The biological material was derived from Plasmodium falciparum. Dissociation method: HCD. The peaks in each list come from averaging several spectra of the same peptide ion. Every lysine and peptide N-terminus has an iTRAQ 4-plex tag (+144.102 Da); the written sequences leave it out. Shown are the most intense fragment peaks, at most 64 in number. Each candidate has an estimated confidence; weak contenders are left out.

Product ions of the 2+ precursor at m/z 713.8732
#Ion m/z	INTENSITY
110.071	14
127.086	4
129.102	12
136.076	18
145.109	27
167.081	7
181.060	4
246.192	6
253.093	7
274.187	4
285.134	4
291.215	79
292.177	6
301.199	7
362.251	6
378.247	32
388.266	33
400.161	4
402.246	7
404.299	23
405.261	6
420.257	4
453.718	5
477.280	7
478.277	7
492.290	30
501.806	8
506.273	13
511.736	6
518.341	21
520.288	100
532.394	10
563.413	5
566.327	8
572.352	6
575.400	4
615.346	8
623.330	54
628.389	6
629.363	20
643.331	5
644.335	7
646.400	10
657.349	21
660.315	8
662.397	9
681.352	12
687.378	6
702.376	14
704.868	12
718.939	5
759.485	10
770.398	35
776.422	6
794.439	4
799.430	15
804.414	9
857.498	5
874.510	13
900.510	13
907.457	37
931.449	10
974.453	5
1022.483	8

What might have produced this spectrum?
FIDHFMNSK
Conf.: very strong

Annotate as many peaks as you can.
110.071: H immonium, 145.109: intact tag, 253.093: internal DH, 274.187: y1-17, 285.134: internal HF, 291.215: y1, 292.177: b1, 378.247: y2, 400.161: internal DHF, 405.261: b2, 492.290: y3, 520.288: b3, 623.330: y4, 657.349: b4, 704.868: prec-18^2, 770.398: y5, 776.422: a5, 804.414: b5, 907.457: y6, 1022.483: y7

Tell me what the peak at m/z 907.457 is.
The signal at m/z 907.457 is annotated y6: the last 6 residues (HFMNSK), charge 1+.

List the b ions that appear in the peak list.
b1, b2, b3, b4 and b5.

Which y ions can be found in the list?
y1, y2, y3, y4, y5, y6 and y7.